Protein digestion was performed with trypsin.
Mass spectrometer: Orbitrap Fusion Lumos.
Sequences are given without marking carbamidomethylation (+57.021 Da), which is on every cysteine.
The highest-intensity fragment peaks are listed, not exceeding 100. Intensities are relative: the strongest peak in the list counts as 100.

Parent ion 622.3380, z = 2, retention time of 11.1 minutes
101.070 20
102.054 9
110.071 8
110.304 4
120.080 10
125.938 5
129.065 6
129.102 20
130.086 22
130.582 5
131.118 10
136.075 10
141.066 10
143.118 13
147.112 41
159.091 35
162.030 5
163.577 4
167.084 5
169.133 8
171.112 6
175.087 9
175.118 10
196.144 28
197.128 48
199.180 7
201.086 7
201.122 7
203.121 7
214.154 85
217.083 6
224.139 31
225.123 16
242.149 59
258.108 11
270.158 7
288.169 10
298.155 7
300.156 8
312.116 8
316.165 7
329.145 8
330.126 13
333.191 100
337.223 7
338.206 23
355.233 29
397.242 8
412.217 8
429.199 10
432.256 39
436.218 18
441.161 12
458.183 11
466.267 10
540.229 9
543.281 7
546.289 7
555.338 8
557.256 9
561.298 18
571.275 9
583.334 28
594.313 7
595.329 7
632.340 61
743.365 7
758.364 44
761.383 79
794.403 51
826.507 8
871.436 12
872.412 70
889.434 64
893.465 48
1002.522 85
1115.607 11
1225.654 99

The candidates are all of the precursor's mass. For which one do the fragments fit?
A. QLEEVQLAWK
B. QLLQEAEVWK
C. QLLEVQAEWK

B

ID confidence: very high
Fragment ions: 147.112 [y_1+], 333.191 [y_2+], 432.256 [y_3+], 561.298 [y_4+], 632.340 [y_5+], 761.383 [y_6+], 889.434 [y_7+], 1002.522 [y_8+], 1115.607 [y_9+], 242.149 [b_2+], 355.233 [b_3+], 129.102 [y_1-H2O+], 130.086 [y_1-NH3+], 316.165 [y_2-NH3+], 743.365 [y_6-H2O+], 871.436 [y_7-H2O+], 872.412 [y_7-NH3+], 436.218 [y_7-H2O++], 224.139 [b_2-H2O+], 225.123 [b_2-NH3+], 337.223 [b_3-H2O+], 338.206 [b_3-NH3+], 466.267 [b_4-NH3+], 794.403 [b_7-H2O+], 893.465 [b_8-H2O+], 101.070 [a_1+], 214.154 [a_2+], 201.086 [int(EA)], 258.108 [int(QE)], 300.156 [int(AEV)], 312.116 [int(EAE-H2O)], 329.145 [int(QEA)], 330.126 [int(EAE)], 429.199 [int(EAEV)], 458.183 [int(QEAE)], 102.054 [E immonium], 159.091 [W immonium]